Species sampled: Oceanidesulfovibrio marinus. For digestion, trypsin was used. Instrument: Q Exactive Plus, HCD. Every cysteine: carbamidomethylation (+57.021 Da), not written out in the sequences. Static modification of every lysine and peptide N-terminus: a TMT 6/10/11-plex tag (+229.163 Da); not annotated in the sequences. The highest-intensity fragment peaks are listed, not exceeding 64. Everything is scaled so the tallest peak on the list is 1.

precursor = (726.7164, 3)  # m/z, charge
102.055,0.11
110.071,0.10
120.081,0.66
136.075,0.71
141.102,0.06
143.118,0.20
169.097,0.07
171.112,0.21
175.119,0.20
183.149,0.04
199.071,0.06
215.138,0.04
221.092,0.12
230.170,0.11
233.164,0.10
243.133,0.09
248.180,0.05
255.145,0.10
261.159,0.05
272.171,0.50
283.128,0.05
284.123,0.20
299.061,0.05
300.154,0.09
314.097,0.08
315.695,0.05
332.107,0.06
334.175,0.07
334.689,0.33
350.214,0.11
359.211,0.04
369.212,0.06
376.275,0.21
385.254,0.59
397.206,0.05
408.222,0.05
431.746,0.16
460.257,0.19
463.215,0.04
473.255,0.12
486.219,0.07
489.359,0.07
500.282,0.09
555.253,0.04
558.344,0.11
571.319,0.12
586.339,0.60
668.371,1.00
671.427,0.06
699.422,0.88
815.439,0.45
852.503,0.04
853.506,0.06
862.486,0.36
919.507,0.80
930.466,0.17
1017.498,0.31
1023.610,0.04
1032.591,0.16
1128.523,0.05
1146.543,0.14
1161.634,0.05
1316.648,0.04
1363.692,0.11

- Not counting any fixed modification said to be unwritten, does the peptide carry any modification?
  Nope.

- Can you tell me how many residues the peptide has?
  The peptide has 17 residues.

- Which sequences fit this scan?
  ENLLYGLESDFPADIPR, very strong, 99%

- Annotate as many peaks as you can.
  imm. E 102.055
imm. F 120.081
imm. Y 136.075
internal-PA-CO 141.102
internal-GL-CO 143.118
internal-PA 169.097
internal-GL 171.112
y1 175.119
internal-LE-CO 215.138
internal-YG 221.092
tag ion 230.170
internal-LE 243.133
y2-NH3 255.145
y2 272.171
internal-PAD 284.123
internal-GLE 300.154
internal-ESD-H2O 314.097
internal-ESD 332.107
internal-LYG 334.175
y6^2 334.689
b1 359.211
y3 385.254
internal-PADI 397.206
y7^2 408.222
internal-YGLE 463.215
b2 473.255
y4 500.282
a3 558.344
y5 571.319
b3 586.339
y6 668.371
a4 671.427
b4 699.422
y7 815.439
b5 862.486
b6 919.507
y8 930.466
y9 1017.498
b7 1032.591
y10-H2O 1128.523
y10 1146.543
b8 1161.634
y12 1316.648
b10 1363.692